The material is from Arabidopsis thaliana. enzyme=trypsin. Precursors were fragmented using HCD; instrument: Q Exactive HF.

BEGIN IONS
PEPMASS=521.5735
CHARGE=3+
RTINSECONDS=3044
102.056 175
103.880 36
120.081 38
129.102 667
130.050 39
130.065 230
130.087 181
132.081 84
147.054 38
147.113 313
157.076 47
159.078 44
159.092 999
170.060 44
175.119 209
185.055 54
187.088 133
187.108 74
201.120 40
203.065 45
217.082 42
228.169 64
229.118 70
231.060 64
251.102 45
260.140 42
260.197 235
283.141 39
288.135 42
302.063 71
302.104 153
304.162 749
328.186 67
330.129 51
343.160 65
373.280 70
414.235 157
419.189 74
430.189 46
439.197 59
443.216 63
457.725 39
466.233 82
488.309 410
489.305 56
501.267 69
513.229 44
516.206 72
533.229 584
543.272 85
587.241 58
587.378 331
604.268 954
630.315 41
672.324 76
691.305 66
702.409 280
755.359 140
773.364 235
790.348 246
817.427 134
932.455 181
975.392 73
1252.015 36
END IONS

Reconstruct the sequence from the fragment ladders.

The neutral mass of the precursor (m/z 521.5735, 3+) is 1561.699 Da.

y ions, from the C-terminus, starting at water plus a proton (19.018):
y1 175.119: +156.101 = R
y2 304.162: +129.043 = E
y3 419.189: +115.027 = D
y4 533.229: +114.040 = N
y5 604.268: +71.039 = A
y6 790.348: +186.080 = W
What is left from the last y ion to MH+: 772.36 = a stretch of undetermined residues

b ladder as read from the N-terminus, with a proton (1.007) as the base:
b? 414.235: +413.228 = a stretch of undetermined residues
b? 543.272: +129.037 = E
b? 672.324: +129.052 = E
b? 773.364: +101.040 = T

Reading, N- to C-terminus: {413.228}EETWANDER (unresolved stretches are given as masses).

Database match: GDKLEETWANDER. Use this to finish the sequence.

GDKL accounts for the 413.228 gap (calc. 413.227).
The peptide's calculated mass is 1561.701 Da.

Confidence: very strong
Matched peaks: imm E (102.056); imm W (159.092); y1 (175.119); int. TW-CO (260.140); b3-H2O (283.141); int. TW (288.135); y2 (304.162); b4 (414.235); y3 (419.189); y4-NH3 (516.206); y4 (533.229); b5 (543.272); y5-NH3 (587.241); y5 (604.268); b6 (672.324); b7-H2O (755.359); b7 (773.364); y6 (790.348)
Apparently also in the isolation window: VKGESEDDDVDLIK (3+), giving y1 (147.113); b2 (228.169); y2 (260.197); y3 (373.280); y4 (488.309); b5 (501.267); y5 (587.378); y7 (817.427); y8 (932.455); b9 (975.392)